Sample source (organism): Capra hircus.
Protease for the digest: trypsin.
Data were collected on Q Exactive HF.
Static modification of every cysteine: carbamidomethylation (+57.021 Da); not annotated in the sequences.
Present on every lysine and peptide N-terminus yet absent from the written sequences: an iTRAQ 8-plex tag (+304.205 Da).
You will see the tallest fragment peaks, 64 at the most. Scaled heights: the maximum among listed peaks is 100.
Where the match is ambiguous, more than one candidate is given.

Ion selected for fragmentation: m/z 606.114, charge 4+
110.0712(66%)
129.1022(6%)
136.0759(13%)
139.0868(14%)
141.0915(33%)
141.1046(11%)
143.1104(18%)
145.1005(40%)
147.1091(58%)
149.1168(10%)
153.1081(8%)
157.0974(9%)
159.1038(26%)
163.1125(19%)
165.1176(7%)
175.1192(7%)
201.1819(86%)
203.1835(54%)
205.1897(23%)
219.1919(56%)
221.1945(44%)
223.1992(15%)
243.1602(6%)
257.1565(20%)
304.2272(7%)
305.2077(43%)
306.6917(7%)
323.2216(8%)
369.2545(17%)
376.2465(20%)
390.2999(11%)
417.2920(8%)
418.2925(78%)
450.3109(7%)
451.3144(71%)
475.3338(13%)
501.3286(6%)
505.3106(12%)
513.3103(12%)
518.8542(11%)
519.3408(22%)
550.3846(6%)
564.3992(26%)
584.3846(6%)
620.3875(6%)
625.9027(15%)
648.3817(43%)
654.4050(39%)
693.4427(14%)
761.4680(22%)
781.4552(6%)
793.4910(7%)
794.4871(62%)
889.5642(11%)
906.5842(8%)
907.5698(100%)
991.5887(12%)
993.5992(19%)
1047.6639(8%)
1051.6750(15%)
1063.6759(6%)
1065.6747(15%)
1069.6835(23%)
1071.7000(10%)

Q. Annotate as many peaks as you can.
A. 110.07 Imm-H | 369.25 b1²⁺ | 451.31 y1 | 475.33 b3²⁺ | 518.85 b4²⁺ | 550.38 y2 | 625.90 b6²⁺ | 654.41 b7²⁺ | 781.46 y4

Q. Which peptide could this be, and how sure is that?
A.
#1 KVLSVDGPHVACVK (99%)

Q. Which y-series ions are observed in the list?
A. y1, y2 and y4.

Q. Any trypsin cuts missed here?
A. The enzyme failed to cut after K1, giving a count of 1.